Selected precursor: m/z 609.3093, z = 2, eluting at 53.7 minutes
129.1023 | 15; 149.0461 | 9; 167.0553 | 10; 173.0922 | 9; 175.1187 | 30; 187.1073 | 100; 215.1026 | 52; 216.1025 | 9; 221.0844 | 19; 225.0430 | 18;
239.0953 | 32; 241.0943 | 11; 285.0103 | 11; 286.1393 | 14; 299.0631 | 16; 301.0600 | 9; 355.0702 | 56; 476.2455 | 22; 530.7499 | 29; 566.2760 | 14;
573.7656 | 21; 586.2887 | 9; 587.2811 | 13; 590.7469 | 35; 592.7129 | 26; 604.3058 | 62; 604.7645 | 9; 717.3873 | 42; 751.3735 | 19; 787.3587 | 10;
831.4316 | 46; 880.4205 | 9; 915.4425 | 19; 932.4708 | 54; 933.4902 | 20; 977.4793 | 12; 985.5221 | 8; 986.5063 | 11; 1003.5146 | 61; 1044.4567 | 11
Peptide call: DVATNIQTAER
Conf.: 0.99
Also possible: none
Modifications: none | Molecular formula: C49H84N16O20 | Calculated monoisotopic mass: 1216.6048 Da | Mass error: -0.6 ppm | Share of listed intensity explained: 52% | Bond coverage: 7 of 10 | Observed mass: 1216.604 Da | Order not shown by the fragments: D1-V2, T8-E10
Assignments: 173.0922 [int AT] | 175.1187 [y1] | 187.1073 [a2] | 215.1026 [b2] | 286.1393 [b3] | 476.2455 [y4] | 586.2887 [y5-H2O] | 587.2811 [y5-NH3] | 604.3058 [y5] | 717.3873 [y6] | 831.4316 [y7] | 932.4708 [y8] | 1003.5146 [y9]

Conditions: The specimen is from Streptococcus pneumoniae D39. Conditions of this sample: strain: D39; material: cell lysate; medium: C+Y medium; time: exponential phase (OD600 0.2); extract: GFP-Trap pull-down. Protease used: trypsin. The spectra were recorded on Orbitrap Exploris 480.